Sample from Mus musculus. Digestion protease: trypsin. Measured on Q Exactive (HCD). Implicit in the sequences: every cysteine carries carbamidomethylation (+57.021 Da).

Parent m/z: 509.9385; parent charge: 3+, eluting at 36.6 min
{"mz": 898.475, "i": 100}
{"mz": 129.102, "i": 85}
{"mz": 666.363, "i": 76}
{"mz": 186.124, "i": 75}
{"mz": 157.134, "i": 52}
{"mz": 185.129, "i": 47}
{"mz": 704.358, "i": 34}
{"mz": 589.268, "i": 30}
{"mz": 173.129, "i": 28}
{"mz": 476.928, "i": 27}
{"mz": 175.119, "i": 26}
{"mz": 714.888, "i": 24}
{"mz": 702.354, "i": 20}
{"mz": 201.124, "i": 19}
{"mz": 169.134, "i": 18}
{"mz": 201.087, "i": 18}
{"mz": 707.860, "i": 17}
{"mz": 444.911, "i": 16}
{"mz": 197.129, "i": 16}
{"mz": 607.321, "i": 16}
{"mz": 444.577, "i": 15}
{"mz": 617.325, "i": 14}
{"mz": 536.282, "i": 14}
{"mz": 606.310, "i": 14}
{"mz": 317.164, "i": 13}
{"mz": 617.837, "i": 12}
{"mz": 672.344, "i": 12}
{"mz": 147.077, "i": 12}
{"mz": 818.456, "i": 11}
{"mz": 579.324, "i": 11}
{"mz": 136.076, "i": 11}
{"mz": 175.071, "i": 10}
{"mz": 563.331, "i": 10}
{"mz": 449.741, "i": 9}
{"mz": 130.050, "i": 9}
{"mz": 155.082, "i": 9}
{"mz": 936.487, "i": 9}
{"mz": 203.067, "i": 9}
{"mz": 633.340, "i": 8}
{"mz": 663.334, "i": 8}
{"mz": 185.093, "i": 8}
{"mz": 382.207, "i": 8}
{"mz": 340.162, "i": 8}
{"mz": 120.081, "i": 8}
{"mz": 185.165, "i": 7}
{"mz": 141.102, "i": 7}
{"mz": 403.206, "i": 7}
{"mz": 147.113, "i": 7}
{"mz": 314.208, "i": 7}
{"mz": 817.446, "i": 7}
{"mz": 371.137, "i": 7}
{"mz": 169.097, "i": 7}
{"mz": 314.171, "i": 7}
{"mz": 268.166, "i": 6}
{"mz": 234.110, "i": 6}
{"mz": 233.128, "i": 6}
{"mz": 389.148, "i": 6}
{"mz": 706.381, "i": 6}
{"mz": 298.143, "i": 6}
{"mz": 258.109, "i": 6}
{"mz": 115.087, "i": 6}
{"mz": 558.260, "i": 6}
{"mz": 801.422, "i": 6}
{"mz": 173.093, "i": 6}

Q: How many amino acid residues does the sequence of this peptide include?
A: 14 residues in total.

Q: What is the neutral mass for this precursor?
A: Mass (neutral) 1526.794 Da, computed as (m/z − 1.00728) × 3.

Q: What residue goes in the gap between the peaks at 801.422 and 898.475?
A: Between the peaks lies a gap of 97.053, matching proline (P), for which the residue mass is 97.053.

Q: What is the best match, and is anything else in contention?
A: IAEMGKPVLGENNR
Probability: 0.99
Not ruled out: n/a

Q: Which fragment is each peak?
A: 898.475 -> y8 | 157.134 -> a2 | 185.129 -> b2 | 589.268 -> y5 | 175.119 -> y1 | 702.354 -> y6 | 707.860 -> y13^2 | 317.164 -> internal-MGK | 672.344 -> y12^2 | 449.741 -> y8^2 | 663.334 -> y12-18^2 | 403.206 -> y3 | 314.171 -> b3 | 389.148 -> internal-AEMG | 801.422 -> y7

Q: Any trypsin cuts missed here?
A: There are none.